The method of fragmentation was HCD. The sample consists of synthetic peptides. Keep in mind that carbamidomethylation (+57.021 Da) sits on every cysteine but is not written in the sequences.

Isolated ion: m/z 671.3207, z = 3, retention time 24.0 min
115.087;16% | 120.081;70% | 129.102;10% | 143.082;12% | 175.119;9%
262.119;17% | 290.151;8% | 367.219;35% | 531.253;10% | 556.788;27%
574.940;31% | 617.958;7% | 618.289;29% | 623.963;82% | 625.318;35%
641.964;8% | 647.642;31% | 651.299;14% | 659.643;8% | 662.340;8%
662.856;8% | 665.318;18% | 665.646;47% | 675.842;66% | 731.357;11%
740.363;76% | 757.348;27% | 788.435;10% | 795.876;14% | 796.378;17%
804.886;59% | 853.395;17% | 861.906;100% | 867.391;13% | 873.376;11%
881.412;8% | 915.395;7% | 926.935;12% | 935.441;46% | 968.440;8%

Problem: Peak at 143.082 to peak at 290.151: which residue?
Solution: The two peaks differ by 147.069; this matches phenylalanine (F), residue mass 147.068.

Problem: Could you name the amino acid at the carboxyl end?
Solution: Residue: arginine (R).

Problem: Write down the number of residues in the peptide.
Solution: 17 residues.

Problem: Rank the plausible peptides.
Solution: AAFNEETHSYEIRTTSR
Probability: 99%

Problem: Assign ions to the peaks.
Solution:
861.906	y14 2+
623.963	y15 3+
740.363	y12 2+
120.081	imm(F)
675.842	y11 2+
804.886	y13 2+
665.646	prec-NH3 3+
935.441	y15 2+
367.219	y6 2+
625.318	y10 2+
574.940	y14 3+
647.642	y16 3+
556.788	y9 2+
665.318	prec-H2O 3+
796.378	y13-NH3 2+
853.395	y14-NH3 2+
262.119	internal FN
115.087	a2
795.876	y13-H2O 2+
867.391	b15-NH3 2+
926.935	y15-NH3 2+
143.082	b2
731.357	y12-H2O 2+
175.119	y1
290.151	b3